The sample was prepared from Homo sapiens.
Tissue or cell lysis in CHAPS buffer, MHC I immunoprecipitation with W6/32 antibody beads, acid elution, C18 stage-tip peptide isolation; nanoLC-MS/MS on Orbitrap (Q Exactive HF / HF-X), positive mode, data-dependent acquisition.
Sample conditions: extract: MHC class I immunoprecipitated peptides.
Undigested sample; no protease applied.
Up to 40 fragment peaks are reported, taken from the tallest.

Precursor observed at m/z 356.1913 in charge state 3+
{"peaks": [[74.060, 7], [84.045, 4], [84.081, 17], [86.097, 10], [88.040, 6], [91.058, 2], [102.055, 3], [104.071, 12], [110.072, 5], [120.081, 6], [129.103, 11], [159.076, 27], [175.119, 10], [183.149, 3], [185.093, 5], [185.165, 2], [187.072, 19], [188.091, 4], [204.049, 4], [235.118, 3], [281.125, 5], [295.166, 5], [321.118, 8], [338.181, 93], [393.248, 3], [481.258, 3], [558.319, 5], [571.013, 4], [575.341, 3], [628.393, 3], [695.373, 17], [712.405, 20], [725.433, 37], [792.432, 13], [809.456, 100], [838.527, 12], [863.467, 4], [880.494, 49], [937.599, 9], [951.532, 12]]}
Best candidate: DAAPHMRIR
Probability correct: 0.99
Modified residues: none; Cleavages seen: 6 of 8; Protein: Zinc finger BED domain-containing protein 5 (ZBED5, Q49AG3); Precursor neutral mass: 1065.552 Da; Residues the ladder does not order: M6-I8
Labelled peaks:
mz,ion
86.097,imm(L/I)
88.040,a1
110.072,imm(H)
159.076,a2
175.119,y1
187.072,b2
235.118,internal PH
558.319,y4-NH3
575.341,y4
695.373,y5-NH3
712.405,y5
792.432,y6-NH3
809.456,y6
863.467,y7-NH3
880.494,y7
951.532,y8